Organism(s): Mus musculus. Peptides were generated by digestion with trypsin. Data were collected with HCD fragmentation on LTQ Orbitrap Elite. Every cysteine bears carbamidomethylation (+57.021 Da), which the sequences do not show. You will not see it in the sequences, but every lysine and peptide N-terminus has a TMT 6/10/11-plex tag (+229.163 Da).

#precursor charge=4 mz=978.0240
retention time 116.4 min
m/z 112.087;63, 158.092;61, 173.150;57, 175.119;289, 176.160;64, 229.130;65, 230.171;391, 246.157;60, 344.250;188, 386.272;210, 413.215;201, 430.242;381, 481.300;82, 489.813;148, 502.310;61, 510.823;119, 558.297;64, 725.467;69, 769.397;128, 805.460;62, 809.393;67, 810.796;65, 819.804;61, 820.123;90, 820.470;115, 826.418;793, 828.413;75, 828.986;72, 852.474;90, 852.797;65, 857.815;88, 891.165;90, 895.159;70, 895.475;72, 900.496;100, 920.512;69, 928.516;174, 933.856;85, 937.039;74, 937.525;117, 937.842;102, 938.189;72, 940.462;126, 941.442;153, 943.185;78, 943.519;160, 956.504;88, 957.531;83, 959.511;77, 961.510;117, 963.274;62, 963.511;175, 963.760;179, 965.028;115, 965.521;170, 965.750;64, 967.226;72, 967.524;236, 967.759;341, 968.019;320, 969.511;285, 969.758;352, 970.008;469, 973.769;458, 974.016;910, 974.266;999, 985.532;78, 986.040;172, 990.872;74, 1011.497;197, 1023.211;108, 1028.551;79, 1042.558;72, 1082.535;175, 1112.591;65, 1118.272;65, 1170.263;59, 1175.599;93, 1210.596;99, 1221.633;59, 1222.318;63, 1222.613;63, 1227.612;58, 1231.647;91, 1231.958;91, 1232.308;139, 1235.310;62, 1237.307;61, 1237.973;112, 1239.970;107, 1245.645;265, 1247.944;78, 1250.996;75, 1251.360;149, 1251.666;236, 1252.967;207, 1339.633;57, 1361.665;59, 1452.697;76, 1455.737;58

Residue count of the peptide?
Length: 33 residues.

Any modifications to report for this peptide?
No modification to report.

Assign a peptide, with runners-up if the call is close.
RGPARPRPAPAIGEAEDKENQQAANGPNQPSAR 99%

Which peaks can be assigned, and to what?
- 112.087: Imm-R-NH3
- 158.092: y1-NH3
- 175.119: y1
- 229.130: y2-NH3
- 230.171: cleaved tag
- 246.157: y2
- 386.272: b1
- 413.215: y4-NH3
- 430.242: y4
- 481.300: internal ARPR
- 502.310: b7-NH3++
- 510.823: b7++
- 558.297: y5
- 769.397: y7
- 809.393: y8-NH3
- 819.804: b19+++
- 826.418: y8
- 857.815: b20+++
- 900.496: b21+++
- 940.462: y9
- 943.185: b22+++
- 943.519: b22+++ iso1
- 970.008: y16++
- 973.769: prec-NH3++++
- 974.016: prec-NH3++++ iso1
- 974.266: prec-NH3++++ iso2
- 986.040: b17++
- 1011.497: y10
- 1028.551: b25+++
- 1082.535: y11
- 1210.596: y12
- 1245.645: b32+++
- 1452.697: y14